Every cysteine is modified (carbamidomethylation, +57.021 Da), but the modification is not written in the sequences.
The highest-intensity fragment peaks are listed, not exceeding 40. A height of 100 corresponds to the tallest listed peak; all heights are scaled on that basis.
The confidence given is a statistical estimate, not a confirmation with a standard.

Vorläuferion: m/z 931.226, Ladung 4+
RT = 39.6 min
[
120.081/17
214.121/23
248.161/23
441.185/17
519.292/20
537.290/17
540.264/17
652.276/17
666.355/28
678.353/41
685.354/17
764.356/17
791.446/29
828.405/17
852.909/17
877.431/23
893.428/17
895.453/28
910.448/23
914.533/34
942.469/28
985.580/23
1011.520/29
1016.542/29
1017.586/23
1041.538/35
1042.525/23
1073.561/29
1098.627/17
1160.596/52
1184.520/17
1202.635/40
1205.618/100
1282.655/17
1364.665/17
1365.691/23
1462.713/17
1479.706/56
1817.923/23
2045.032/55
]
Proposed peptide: NVKLDDQEVKEYENILAQIDGFSGPQLGELMTK, 90%
Theoretical neutral mass: 3720.8557 Da; Matched intensity: 43%; Bond coverage: 14 of 32; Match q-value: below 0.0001; Order not shown by the fragments: N1-V2, K3-D6, Q7-E8, K10-N14, L16-I19, G21-F22, P25-Q26, G28-M31, T32-K33
Fragment assignments:
  120.081 imm. F
  214.121 b2
  248.161 y2
  537.290 y10++
  678.353 y6
  685.354 b6
  791.446 y7
  852.909 b14++
  942.469 b8
  1016.542 y9
  1041.538 b9
  1073.561 y10
  1160.596 y11
  1364.665 y13
  1462.713 y14-NH3
  1479.706 y14
  1817.923 b15

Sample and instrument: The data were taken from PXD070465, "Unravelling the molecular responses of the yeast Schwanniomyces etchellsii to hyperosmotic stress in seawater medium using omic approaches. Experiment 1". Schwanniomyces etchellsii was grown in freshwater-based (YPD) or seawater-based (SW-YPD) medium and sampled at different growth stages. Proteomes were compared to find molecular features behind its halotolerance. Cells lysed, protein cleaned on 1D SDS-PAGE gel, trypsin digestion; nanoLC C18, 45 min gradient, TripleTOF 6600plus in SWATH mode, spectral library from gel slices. Conditions of this sample: organism: Schwanniomyces etchellsii; strain: CECT 11406; material: yeast cells. Digested with trypsin. Spectrometer: TripleTOF 6600+.